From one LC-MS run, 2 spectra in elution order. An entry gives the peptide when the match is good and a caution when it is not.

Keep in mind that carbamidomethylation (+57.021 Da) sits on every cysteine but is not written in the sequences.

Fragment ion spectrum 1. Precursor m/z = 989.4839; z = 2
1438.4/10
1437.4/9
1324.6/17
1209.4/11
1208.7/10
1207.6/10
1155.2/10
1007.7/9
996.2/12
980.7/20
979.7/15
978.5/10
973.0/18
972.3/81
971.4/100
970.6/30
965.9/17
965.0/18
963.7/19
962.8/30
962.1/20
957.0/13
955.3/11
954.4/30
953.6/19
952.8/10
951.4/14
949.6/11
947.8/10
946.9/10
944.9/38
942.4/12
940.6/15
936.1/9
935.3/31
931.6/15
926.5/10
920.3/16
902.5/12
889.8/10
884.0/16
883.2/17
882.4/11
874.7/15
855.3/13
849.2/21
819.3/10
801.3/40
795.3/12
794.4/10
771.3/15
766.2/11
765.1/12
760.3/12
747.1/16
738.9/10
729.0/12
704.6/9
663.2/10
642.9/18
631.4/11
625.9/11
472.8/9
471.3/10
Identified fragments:
ion	m/z
y6+	663.2
y7+	794.4
y11+	1207.6
b8+ or y16++	883.2
Ranked matches:
1) VLQAQDDLVNSMKDDASK selected as M+1 - low
Measured neutral mass: 1976.953 Da (M+1 peak)

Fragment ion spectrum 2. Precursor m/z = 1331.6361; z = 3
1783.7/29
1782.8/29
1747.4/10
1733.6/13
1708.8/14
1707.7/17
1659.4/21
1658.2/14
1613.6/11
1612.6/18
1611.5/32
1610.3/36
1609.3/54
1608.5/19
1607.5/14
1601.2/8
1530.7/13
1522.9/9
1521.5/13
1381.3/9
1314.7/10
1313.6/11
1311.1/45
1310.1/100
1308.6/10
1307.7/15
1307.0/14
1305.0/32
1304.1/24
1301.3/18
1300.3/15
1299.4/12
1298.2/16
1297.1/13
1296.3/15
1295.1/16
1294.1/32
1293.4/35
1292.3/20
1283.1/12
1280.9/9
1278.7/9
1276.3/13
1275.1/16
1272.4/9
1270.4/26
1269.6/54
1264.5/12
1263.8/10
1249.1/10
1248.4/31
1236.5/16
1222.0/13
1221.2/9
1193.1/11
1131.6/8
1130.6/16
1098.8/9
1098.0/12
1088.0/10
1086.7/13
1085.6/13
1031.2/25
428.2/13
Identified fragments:
ion	m/z
y4+	428.2
y11+	1248.4
y15+	1607.5
y21++	1130.6
y27++	1530.7
y30++	1658.2
y31++	1707.7
y34+++	1269.6
b21++	1193.1
b22++	1236.5
b31++	1747.4
b32++	1782.8
b23++ or y35+++	1293.4
Ranked matches:
1) DAPM[Oxidation]FVVGVNEHEYKPDLDIVSNASCTTNCLAPLAK selected as M+1 - high
Measured neutral mass: 3991.886 Da (M+1 peak)

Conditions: Proteolysis was carried out with trypsin. The fragmentation method was CID. MS2 resolution: low (0.5 m/z tolerance).